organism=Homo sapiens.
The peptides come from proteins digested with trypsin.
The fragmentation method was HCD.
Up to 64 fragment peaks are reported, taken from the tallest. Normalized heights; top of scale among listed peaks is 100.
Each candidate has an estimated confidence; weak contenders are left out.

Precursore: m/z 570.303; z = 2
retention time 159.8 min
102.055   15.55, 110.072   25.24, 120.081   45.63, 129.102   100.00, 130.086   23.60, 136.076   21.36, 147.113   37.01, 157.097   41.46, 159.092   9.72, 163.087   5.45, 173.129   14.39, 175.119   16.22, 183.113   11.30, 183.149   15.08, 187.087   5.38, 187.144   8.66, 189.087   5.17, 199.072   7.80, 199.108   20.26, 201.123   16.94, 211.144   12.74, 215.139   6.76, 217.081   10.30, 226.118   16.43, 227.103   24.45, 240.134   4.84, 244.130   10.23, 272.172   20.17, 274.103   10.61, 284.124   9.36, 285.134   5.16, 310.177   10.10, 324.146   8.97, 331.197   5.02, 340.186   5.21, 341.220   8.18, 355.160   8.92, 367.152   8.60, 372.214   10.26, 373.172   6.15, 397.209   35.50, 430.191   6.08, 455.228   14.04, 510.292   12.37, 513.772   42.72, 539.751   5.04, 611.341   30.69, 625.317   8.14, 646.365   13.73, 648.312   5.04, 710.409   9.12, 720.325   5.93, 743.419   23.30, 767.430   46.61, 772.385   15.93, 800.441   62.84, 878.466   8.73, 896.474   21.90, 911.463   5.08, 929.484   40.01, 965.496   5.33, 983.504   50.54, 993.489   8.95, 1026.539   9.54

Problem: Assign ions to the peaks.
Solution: 147.113 y1 +K | 310.177 y2 +Y | 397.209 y3 +S | 510.292 y4 +I | 611.341 y5 +T | 710.409 y6 +V | 767.430 y7 +G | 896.474 y8 +E | 983.504 y9 +S | 157.097 b1 +(carb)-L | 244.130 b2 +S | 373.172 b3 +E | 430.191 b4 +G | 993.489 b9 | 130.086 y1-NH3 | 878.466 y8-H2O | 965.496 y9-H2O | 226.118 b2-H2O | 355.160 b3-H2O | 129.102 a1 | 173.129 internal VT-CO | 183.113 internal VT-H2O | 187.144 internal TI-CO | 189.087 internal SE-CO | 199.072 internal SE-H2O | 201.123 internal VT | 215.139 internal TI | 217.081 internal SE | 274.103 internal SEG | 102.055 imm. E | 136.076 imm. Y

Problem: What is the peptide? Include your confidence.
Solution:
  (carb)-LSEGVTISYK, probability 99%

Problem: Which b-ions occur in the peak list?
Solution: b1, b2, b3, b4 and b9.

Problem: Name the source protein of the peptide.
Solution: Integrin beta-1 (ITGB1, P05556), residues 389 to 398.

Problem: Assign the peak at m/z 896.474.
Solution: It is y8 at m/z 896.474: the last 8 residues (EGVTISYK), charge 1+.

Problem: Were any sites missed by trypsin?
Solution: The peptide contains none.